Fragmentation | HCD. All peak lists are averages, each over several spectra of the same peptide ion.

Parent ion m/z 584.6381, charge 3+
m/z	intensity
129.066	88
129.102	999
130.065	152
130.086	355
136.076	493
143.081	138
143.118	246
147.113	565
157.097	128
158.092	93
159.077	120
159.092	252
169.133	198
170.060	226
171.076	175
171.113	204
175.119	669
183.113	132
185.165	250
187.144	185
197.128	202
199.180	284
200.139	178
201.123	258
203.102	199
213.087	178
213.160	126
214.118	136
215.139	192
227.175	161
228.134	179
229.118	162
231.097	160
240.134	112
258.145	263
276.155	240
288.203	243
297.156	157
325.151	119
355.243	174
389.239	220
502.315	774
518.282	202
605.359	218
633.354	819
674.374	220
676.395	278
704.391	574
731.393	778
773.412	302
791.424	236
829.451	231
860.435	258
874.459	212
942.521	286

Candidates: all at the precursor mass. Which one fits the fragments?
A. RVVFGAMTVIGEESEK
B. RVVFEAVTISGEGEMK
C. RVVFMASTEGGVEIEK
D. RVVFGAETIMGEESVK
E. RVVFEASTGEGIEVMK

Result: C, RVVFMASTEGGVEIEK. Count of matched b and y ions: 4 for A, 3 for B, 12 for C, 4 for D and 4 for E.

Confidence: 99%
Ions assigned: 129.102 -> y1-H2O | 130.086 -> y1-NH3 | 147.113 -> y1 | 157.097 -> internal-GV | 159.077 -> internal-AS | 201.123 -> internal-VE-CO | 203.102 -> internal-TE-CO | 213.087 -> internal-TE-H2O | 214.118 -> internal-GGV | 229.118 -> internal-VE | 231.097 -> internal-TE | 258.145 -> y2-H2O | 276.155 -> y2 | 355.243 -> b3 | 389.239 -> y3 | 502.315 -> b4 | 518.282 -> y4 | 605.359 -> a5 | 633.354 -> b5 | 674.374 -> y6 | 676.395 -> a6 | 704.391 -> b6 | 731.393 -> y7 | 773.412 -> b7-H2O | 791.424 -> b7 | 860.435 -> y8 | 874.459 -> b8-H2O